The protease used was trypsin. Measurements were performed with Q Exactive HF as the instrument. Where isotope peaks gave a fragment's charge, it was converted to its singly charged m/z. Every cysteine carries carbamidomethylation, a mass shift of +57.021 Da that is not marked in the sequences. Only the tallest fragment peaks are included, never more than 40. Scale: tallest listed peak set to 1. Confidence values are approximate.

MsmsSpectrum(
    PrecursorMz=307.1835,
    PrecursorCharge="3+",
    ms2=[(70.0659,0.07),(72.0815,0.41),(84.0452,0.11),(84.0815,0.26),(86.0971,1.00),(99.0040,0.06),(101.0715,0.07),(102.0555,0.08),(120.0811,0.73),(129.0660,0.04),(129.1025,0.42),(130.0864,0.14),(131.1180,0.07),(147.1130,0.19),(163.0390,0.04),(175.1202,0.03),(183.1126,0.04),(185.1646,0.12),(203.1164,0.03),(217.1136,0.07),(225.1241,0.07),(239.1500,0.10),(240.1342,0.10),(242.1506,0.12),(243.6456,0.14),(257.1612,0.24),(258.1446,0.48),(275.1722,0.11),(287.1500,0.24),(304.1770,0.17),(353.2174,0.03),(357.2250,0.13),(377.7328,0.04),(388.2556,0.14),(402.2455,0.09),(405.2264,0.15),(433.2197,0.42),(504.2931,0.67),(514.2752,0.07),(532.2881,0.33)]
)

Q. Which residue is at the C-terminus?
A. The residue is lysine (K).

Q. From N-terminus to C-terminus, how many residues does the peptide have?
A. Its length is 7 residues.

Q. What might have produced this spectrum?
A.
- FREVIQK (confidence 99%)

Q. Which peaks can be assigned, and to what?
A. 72.0815 immonium V, 84.0452 immonium E-18, 84.0815 immonium K-17, 86.0971 immonium L/I, 101.0715 immonium Q, 102.0555 immonium E, 120.0811 immonium F, 129.1025 y1-18, 130.0864 y1-17, 147.1130 y1, 217.1136 b3(2+), 242.1506 internal IQ, 257.1612 y2-18, 258.1446 y2-17, 275.1722 y2, 287.1500 b2-17, 304.1770 b2, 377.7328 y6-18(2+), 388.2556 y3, 405.2264 a3, 433.2197 b3, 504.2931 a4, 514.2752 b4-18, 532.2881 b4

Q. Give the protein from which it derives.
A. hydroxymethylglutaryl-CoA lyase (BJF96_g7960, A0AA45AJ15), residues 191 to 197; number of other genes with the same peptide: 1.

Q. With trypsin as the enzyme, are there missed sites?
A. 1, located after R2.